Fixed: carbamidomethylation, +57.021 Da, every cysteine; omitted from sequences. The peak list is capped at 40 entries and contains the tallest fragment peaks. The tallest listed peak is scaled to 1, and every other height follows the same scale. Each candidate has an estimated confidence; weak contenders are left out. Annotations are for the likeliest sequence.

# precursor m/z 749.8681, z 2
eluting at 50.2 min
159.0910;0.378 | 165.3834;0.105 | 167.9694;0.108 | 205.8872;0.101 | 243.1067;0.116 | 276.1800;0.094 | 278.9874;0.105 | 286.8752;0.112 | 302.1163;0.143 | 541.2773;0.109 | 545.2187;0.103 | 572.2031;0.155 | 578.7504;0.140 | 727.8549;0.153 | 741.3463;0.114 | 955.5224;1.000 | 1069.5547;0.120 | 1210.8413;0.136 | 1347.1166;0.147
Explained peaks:
imm. W	159.0910
internal QN	243.1067
b2	302.1163
parent-NH3²⁺	741.3463
y8	955.5224
y9	1069.5547
Suggested sequence: WDQNPSELRPEK
ID confidence: fairly high
Lower-ranked matches: none in contention
Mods: none
Elemental formula: C65H99N19O22
Calculated monoisotopic mass: 1497.7212 Da
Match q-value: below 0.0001
Source protein: 3-isopropylmalate dehydrogenase (leuB, P05645)
Protein positions: 79-90
Precursor neutral mass: 1497.722 Da
Residues the ladder does not order: W1-D2, P5-K12

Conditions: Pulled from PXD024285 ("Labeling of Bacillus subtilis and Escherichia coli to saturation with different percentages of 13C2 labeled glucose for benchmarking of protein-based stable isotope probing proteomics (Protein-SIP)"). The study covers Escherichia coli and Bacillus subtilis subsp. subtilis 6051-HGW. Conditions of this sample: strain: ATCC 6051; material: cells; medium: Bacillus minimal medium with glucose; treatment: glucose-2-13C labeling; dose: 0% 13C2 glucose (natural abundance). Protein cleavage by trypsin. Run on Q Exactive Plus, fragmented with HCD.